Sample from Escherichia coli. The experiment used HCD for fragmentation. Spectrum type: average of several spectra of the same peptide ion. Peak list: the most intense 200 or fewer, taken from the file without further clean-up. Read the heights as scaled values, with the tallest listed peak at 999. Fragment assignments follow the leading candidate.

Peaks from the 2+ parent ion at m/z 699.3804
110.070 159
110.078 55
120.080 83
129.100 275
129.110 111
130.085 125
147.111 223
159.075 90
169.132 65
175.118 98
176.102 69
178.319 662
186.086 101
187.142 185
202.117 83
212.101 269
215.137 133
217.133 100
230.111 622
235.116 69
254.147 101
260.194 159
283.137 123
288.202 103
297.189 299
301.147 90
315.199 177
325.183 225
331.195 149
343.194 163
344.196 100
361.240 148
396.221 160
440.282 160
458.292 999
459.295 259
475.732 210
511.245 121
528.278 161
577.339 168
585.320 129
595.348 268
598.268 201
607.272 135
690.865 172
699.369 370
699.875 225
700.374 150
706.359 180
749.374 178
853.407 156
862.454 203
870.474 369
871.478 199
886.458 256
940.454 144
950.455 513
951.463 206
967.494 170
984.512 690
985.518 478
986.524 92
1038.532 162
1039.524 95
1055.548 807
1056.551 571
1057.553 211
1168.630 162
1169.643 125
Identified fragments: imm. H at 110.07, imm. F at 120.08, y1-H2O at 129.10, y1-NH3 at 130.09, y1 at 147.11, int(GT) at 159.08, int(AN) at 186.09, int(TL-CO) at 187.14, a3 at 202.12, b3-H2O at 212.10, int(TL) at 215.14, b3 at 230.11, int(HP) at 235.12, y2 at 260.19, a4 at 315.20, b4-H2O at 325.18, b4 at 343.19, y3 at 361.24, b5-H2O at 396.22, y4-H2O at 440.28, y4 at 458.29, y4 M+1 at 459.30, b6-NH3 at 511.25, y5-H2O at 577.34, y5 at 595.35, parent-NH3²⁺ at 690.87, parent²⁺ at 699.37, parent²⁺ M+1 at 699.88, parent²⁺ M+2 at 700.37, y7 at 870.47, y7 M+1 at 871.48, b9 at 940.45, y8-NH3 at 967.49, y8 at 984.51, y8 M+1 at 985.52, y8 M+2 at 986.52, y9-NH3 at 1038.53, y9-NH3 M+1 at 1039.52, y9 at 1055.55, y9 M+1 at 1056.55, y9 M+2 at 1057.55, y10 at 1168.63, y10 M+1 at 1169.64
Top candidate: AGTLANFQHPTLK
ID confidence: almost certain, 99%
Molecular formula: C63H100N18O18
Theoretical neutral mass: 1396.7463 Da
Cleavages seen: 9 of 12
Protein: Iron-sulfur cluster carrier protein (mrp, P0AF08)
Residues whose order the peaks leave open: A1-T3, F7-Q8